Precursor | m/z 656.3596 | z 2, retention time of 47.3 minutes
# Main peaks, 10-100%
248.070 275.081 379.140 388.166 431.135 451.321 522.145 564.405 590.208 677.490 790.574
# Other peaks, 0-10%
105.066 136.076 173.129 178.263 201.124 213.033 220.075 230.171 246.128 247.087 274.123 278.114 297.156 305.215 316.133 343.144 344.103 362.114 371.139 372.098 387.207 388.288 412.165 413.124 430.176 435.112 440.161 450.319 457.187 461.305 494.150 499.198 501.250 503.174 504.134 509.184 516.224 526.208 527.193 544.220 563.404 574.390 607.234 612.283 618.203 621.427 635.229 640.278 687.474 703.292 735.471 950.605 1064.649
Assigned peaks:
220.075 → a_2
246.128 → C[Carbamidomethyl]L-CO internal
247.087 → C[Carbamidomethyl]N-CO internal
248.070 → b_2
274.123 → C[Carbamidomethyl]L internal
275.081 → C[Carbamidomethyl]N internal
305.215 → cleaved tag
344.103 → b_3-H2O
362.114 → b_3
387.207 → C[Carbamidomethyl]LL internal
388.166 → NC[Carbamidomethyl]L internal
435.112 → C[Carbamidomethyl]NC[Carbamidomethyl] internal
451.321 → y_1
494.150 → a_4
501.250 → NC[Carbamidomethyl]LL internal
504.134 → b_4-H2O
522.145 → b_4
564.405 → y_2
607.234 → a_5
618.203 → b_5-NH3
635.229 → b_5
677.490 → y_3
790.574 → y_4
950.605 → y_5
1064.649 → y_6
Putative peptide: SC[Carbamidomethyl]NC[Carbamidomethyl]LLLK[TMTpro], 0.99
Chemical formula: C49[13C]7H99N13[15N]2O16S2
Intensity explained: 73%
Cleavages seen: 6 of 7
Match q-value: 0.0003
Taxon: Mus musculus
Precursor neutral mass: 1310.705 Da
Residues the ladder does not order: S1-C2

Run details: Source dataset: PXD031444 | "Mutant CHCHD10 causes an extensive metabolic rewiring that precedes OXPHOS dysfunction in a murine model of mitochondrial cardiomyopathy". Sample: Mus musculus. Sample details: material: heart. Digestion was done with trypsin. Fragmentation: HCD; instrument: Orbitrap Fusion Lumos.